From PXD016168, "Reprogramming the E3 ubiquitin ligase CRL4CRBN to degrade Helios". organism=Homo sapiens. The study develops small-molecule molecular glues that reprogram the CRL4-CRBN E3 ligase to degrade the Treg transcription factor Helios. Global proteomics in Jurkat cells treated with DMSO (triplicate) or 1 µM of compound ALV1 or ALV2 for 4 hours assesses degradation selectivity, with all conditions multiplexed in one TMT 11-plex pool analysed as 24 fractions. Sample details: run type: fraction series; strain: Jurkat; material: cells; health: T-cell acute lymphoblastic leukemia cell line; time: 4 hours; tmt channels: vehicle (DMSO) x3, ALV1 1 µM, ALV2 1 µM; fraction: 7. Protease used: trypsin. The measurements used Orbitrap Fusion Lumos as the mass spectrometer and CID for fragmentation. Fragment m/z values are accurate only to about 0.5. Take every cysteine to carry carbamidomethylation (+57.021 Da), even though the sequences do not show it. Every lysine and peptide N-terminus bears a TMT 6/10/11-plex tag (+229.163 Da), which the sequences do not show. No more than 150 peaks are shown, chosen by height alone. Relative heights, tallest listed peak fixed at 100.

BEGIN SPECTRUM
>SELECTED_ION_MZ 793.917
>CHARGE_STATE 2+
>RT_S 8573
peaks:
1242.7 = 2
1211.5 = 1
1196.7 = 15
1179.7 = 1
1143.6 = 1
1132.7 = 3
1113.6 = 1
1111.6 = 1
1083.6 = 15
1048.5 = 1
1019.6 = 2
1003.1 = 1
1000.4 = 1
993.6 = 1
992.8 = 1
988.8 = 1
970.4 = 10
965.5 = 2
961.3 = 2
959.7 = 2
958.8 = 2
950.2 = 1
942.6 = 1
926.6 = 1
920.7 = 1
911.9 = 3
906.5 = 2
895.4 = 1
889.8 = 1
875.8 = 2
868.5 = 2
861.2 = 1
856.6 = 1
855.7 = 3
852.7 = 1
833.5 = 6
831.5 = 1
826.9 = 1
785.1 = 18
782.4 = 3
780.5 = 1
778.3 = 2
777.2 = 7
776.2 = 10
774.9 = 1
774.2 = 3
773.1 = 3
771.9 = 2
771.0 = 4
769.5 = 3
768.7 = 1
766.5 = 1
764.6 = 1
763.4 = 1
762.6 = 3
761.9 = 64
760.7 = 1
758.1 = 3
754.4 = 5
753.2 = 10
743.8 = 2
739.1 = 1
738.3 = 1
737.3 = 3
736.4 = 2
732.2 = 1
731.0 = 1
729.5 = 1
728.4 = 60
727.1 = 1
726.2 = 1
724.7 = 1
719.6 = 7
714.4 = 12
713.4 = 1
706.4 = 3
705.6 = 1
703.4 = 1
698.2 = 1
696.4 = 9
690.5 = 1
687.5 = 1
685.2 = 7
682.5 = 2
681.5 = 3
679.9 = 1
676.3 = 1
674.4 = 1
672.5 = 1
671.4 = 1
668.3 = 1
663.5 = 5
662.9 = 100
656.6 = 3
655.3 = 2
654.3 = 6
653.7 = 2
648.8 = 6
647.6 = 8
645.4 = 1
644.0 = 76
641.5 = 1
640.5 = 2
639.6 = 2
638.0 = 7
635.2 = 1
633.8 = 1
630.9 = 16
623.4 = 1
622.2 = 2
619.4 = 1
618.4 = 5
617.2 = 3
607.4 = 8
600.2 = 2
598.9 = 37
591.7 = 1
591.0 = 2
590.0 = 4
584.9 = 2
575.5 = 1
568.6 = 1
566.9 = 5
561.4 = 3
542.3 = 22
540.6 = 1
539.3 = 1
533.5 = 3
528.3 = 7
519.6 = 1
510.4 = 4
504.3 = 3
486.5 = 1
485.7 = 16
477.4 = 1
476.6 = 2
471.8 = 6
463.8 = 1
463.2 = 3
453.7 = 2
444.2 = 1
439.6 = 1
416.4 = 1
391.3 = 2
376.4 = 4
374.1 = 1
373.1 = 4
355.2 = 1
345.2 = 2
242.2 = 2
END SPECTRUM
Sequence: DVM(+15.99)QNHLLQML
Confidence: secure, 99%
Modifications: oxidation on M3
Molecular formula: C65[13C]4H116N17[15N]O20S2
Theoretical neutral mass: 1585.8159 Da
Share of listed intensity explained: 39%
Backbone bonds with an ion: 6 of 10
Taxon: Homo sapiens
Neutral mass: 1585.819 Da
Peptide ends: one end was not made by the enzyme
Residues the ladder does not order: D1-N5
Annotation: 662.9 is b9^2; 728.4 is b10^2; 598.9 is b8^2; 542.3 is b7^2; 785.1 is p-18^2; 485.7 is b6^2; 1083.6 is b7; 1196.7 is b8; 970.4 is b6; 833.5 is b5; 504.3 is y4; 391.3 is y3